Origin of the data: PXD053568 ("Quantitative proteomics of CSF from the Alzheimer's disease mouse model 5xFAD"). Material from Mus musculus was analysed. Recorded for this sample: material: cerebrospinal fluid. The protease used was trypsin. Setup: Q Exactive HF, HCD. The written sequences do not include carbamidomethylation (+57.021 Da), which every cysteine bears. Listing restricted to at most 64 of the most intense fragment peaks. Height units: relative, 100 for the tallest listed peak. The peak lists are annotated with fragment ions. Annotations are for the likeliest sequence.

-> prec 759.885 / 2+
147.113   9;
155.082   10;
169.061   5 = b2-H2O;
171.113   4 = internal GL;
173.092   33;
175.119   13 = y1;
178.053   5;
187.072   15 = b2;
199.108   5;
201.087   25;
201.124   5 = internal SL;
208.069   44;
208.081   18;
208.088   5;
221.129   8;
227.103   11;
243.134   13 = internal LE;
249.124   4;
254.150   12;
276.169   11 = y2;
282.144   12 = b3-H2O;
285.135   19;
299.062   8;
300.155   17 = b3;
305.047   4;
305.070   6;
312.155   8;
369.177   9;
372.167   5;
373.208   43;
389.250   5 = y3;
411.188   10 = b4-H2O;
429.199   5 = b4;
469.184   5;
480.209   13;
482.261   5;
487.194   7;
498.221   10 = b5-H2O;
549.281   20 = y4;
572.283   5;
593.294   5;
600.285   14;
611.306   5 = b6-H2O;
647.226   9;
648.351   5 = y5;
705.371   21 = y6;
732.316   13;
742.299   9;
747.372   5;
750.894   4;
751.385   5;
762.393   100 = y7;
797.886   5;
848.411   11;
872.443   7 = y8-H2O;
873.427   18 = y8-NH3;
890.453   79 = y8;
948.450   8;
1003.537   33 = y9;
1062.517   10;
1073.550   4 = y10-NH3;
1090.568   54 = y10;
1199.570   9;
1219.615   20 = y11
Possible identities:
1. EGLESLQGGVCLTR	high, 99%
Mods: only the fixed ones; Calculated monoisotopic mass: 1517.7508 Da; Share of listed intensity explained: 53%; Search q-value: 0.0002; Source protein: Ephrin-B3 (Efnb3, O35393); Residues: 146-159; Neutral mass: 1517.755 Da; Residues whose order the peaks leave open: E1-G2